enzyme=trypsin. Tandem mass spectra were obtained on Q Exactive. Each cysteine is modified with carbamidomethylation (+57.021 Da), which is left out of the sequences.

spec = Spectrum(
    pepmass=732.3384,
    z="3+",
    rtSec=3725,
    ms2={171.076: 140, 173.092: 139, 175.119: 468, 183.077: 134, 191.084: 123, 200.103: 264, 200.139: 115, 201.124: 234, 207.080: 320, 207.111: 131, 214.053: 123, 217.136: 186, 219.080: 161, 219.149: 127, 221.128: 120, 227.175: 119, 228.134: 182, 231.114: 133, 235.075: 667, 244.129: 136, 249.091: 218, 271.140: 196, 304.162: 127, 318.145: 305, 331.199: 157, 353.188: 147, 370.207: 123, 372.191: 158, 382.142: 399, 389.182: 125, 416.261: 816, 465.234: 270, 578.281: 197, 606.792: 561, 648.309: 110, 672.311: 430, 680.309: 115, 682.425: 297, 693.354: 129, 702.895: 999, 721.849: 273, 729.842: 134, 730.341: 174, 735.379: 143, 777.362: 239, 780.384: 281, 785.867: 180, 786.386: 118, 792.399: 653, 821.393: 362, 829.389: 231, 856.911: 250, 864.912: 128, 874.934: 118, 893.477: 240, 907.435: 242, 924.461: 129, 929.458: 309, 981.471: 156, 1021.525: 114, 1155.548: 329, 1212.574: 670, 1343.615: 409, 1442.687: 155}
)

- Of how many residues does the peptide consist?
  The peptide is 21 residues long.

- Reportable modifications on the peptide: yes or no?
  Yes. Modification(s): oxidation on M1.

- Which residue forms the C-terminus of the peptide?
  Residue: arginine (R).

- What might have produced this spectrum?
  M[Oxidation]SFTAAQVMGPEHGGFDGALR
Match confidence: 99%
Other candidates: none in contention

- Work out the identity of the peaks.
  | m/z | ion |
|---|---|
| 416.261 | y4 |
| 1212.574 | y12 |
| 235.075 | b2 |
| 792.399 | y8 |
| 606.792 | y12++ |
| 175.119 | y1 |
| 672.311 | y13++ |
| 1343.615 | y13 |
| 382.142 | b3 |
| 821.393 | y16++ |
| 1155.548 | y11 |
| 207.080 | a2 |
| 929.458 | y9 |
| 318.145 | b3-CH4SO |
| 721.849 | y14++ |
| 465.234 | y9++ |
| 200.103 | int(AQ) |
| 856.911 | y17++ |
| 907.435 | y18++ |
| 777.362 | y15-NH3++ |
| 578.281 | y11++ |
| 271.140 | int(AAQ) |
| 228.134 | int(QV) |
| 785.867 | y15++ |
| 1442.687 | y14 |
| 735.379 | y7 |
| 171.076 | b2-CH4SO |
| 173.092 | int(TA) |
| 244.129 | int(TAA) |
| 231.114 | int(VM) |
| 370.207 | int(AAQV) |
| 200.139 | int(QV-CO) |
Further peaks fit a co-eluting peptide: DLKPHNIMVQQLSGQDFVK (3+), giving y6 693.354, y7 780.384, y8 893.477, y9 1021.525